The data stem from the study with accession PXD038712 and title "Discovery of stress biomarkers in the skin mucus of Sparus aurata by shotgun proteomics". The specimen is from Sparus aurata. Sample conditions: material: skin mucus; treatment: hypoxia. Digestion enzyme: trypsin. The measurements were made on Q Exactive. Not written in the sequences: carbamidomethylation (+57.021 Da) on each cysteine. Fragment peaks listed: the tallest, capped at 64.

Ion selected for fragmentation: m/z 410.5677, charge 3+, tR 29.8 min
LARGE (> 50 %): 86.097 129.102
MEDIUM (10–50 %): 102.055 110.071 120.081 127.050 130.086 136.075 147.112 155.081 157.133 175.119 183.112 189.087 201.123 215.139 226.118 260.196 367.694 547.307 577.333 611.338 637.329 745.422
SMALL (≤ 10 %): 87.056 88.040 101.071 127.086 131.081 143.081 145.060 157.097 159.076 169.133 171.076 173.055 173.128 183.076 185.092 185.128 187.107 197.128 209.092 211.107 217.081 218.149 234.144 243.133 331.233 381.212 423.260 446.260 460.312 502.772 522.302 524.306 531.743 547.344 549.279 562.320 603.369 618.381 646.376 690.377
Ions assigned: y1 (147.112); y2 (234.144); y3 (381.212); y5 (577.333); y7 (745.422); b2 (243.133); y1-H2O (129.102); y1-NH3 (130.086); a2 (215.139); imm. L/I (86.097); imm. N (87.056); imm. E (102.055); imm. F (120.081)
Call: LENKPAPVFSK
Probability: 99%
Lower-ranked matches: -
Modifications: none; Formula: C57H92N14O16; Theoretical neutral mass: 1228.6816 Da; Error: -0.2 ppm; Intensity explained: 39%; Backbone bonds with an ion: 6 of 10; From protein: Pseudouridylate synthase 7 homolog (PUS7, A0A671YT09); Measured neutral mass: 1228.681 Da; Stretches of unproven order: L1-E2, N3-K4, P5-A6, P7-V8